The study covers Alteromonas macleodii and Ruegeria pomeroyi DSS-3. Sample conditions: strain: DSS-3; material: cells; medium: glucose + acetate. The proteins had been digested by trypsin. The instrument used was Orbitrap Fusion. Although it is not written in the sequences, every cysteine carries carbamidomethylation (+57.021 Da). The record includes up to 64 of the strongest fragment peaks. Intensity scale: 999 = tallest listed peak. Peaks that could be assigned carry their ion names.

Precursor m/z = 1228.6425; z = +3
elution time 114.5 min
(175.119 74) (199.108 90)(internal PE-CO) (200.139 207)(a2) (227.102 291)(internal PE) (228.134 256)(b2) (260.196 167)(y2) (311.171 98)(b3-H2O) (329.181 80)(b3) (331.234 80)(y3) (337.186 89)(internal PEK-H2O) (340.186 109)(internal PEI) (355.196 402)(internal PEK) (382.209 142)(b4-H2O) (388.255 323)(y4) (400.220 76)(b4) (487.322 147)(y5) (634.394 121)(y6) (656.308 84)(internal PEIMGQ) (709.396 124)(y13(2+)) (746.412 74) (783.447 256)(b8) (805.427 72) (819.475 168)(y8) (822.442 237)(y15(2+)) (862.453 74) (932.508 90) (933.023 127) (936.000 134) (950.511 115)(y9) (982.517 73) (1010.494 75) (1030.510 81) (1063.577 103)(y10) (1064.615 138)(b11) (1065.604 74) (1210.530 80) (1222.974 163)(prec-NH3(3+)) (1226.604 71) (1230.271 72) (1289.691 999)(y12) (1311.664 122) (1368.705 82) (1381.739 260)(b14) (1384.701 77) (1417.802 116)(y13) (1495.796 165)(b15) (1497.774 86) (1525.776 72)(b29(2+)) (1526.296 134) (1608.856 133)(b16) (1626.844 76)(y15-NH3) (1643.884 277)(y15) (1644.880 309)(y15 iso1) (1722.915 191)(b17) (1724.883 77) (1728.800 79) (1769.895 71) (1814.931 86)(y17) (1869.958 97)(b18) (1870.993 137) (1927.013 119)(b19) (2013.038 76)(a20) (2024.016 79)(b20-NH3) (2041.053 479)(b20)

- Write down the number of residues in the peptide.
  35 residues in total.

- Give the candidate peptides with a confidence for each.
  NLTAVGARPLATTDNLNFGNPEKPEIMGQFVGAIK, probability 0.99